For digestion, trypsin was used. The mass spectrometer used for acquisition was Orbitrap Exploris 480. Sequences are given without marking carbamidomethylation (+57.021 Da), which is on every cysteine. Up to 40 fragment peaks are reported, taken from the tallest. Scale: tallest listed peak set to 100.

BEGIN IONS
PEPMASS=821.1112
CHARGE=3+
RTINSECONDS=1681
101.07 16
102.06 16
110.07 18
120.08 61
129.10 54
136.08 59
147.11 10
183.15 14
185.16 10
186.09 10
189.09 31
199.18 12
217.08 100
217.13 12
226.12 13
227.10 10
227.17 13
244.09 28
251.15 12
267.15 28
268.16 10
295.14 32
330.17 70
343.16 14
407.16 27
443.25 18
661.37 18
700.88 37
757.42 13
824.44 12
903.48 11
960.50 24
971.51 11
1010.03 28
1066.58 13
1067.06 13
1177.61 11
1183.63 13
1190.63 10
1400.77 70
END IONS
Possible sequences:
* SELLVDQYLPLTKDELEKEAK [highly likely]
PTMs: none | Precursor error: +4.8 ppm | Share of listed intensity explained: 68% | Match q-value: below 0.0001 | Precursor neutral mass: 2460.312 Da | Order not shown by the fragments: S1-E2, D6-Y8, P10-L11, T12-A20
Marked peaks: imm. Q = 101.07 | imm. E = 102.06 | y1-H2O = 129.10 | imm. Y = 136.08 | y1 = 147.11 | a2 = 189.09 | int. LL-CO = 199.18 | b2 = 217.08 | int. LL = 227.17 | int. DQ = 244.09 | b3 = 330.17 | int. VDQ = 343.16 | int. DQY = 407.16 | b4 = 443.25 | y12 2+ = 700.88 | y13 2+ = 757.42 | y16 2+ = 960.50 | y17 2+ = 1010.03 | y18 2+ = 1066.58 | y10 = 1190.63 | y12 = 1400.77